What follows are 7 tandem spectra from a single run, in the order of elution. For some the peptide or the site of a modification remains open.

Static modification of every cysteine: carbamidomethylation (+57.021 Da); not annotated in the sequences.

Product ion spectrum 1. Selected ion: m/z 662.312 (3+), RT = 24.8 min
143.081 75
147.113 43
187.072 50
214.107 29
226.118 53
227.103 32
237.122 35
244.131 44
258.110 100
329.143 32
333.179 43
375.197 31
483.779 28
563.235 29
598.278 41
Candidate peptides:
#1 AADAADKAQDAASDAHETVK (60%)
Peak identities: 258.11 b(3), 143.08 b(2), 147.11 y(1), 329.14 b(4)

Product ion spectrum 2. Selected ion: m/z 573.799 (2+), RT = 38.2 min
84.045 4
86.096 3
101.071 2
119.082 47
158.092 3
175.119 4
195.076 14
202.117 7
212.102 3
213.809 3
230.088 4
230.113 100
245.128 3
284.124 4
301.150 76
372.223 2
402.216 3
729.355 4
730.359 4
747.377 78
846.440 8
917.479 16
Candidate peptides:
#1 TQAVPSSGPFR (90%)
Modified residues: none; Formula: C50H79N15O16; Explained intensity: 79%; Bonds covered: 4 of 10; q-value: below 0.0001
Peak identities: 230.11 b(2), 747.38 y(7), 301.15 b(3), 917.48 y(9), 846.44 y(8), 202.12 a(2), 175.12 y(1), 84.05 immonium Q-NH3, 284.12 b(3)-NH3, 212.10 b(2)-H2O, 402.22 y(3)-NH3, 158.09 y(1)-NH3, 245.13 int. PF, 101.07 immonium Q

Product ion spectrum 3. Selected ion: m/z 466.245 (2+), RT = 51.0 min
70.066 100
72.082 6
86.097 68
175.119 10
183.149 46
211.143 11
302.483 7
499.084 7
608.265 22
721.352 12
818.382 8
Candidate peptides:
#1 IPLGMMNR (90%)
Modified residues: none; Formula: C39H70N12O10S2; Explained intensity: 91%; Bonds covered: 3 of 7; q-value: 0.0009
Peak identities: 70.07 immonium P, 86.10 immonium L/I, 183.15 a(2), 608.27 y(5), 721.35 y(6), 211.14 b(2), 175.12 y(1)

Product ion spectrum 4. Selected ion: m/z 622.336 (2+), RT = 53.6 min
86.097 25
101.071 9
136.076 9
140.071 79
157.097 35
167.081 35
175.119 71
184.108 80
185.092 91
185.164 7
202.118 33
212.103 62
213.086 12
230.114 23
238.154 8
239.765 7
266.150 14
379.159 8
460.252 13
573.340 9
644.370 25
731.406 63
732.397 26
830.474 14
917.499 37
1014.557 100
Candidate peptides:
#1 QTPSVSAIVADR (99%)
Modified residues: none; Formula: C52H90N16O19; Explained intensity: 73%; Bonds covered: 8 of 11; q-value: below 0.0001
Peak identities: 1014.56 y(10), 185.09 int. PS, 175.12 y(1), 731.41 y(7), 212.10 b(2)-H2O, 917.50 y(9), 157.10 int. PS-CO, 167.08 int. PS-H2O, 202.12 a(2), 644.37 y(6), 86.10 immonium L/I, 230.11 b(2), 830.47 y(8), 460.25 y(4), 213.09 b(2)-NH3, 101.07 a(1), 573.34 y(5)

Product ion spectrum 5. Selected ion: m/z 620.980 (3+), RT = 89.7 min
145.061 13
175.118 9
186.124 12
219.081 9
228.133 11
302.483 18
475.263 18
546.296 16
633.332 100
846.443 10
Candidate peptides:
#1 SGANVDMIVQNVSAAATGR (90%)
Modified residues: none; Formula: C75H129N25O28S; Explained intensity: 82%; Bonds covered: 6 of 18; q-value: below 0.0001
Peak identities: 633.33 y(7), 475.26 y(5), 546.30 y(6), 145.06 b(2), 228.13 int. VQ, 846.44 y(9), 175.12 y(1)

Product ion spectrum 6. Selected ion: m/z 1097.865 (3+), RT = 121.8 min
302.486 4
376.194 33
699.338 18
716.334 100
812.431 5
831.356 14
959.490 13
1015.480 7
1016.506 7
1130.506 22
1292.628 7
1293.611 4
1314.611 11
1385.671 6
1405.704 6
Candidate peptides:
#1 IRENADLFGFELTGDEVAAIDALDPQDGSGR (90%)
Modified residues: none; Formula: C141H219N39O52; Explained intensity: 97%; Bonds covered: 13 of 30; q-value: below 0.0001
Peak identities: 716.33 y(7), 376.19 y(4), 1130.51 y(11), 699.34 b(6), 831.36 y(8), 959.49 b(8), 1314.61 y(13), 1292.63 b(11), 1016.51 b(9), 1015.48 y(10), 1405.70 b(12), 1385.67 y(14), 812.43 b(7)

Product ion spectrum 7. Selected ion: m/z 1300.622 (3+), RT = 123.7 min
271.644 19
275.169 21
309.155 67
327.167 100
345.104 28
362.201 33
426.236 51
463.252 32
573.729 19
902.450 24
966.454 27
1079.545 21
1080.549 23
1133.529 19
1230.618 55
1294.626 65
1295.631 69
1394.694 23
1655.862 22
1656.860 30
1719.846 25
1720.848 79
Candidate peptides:
#1 SQLEDLGYQVDLQYANDDIPTQVSQIENM[+15.9949]ITSGAK (60%)
Peak identities: 327.17 int. PTQ, 1295.63 y(12) iso1, 309.16 int. PTQ-H2O, 1294.63 y(12), 426.24 int. PTQV, 362.20 y(4), 463.25 y(5), 1656.86 y(16)-CH4SO iso1, 345.10 int. NDD, 966.45 y(9), 1719.85 y(16), 902.45 y(9)-CH4SO, 1080.55 y(10) iso1, 1655.86 y(16)-CH4SO, 1079.55 y(10), 275.17 y(3), 1133.53 b(10)

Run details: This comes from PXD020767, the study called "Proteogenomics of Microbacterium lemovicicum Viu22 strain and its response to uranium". Organism: Microbacterium sp. LEw-1055. The sample: strain: Viu22. Proteins were proteolysed with trypsin. Note that the instrument was Q Exactive HF.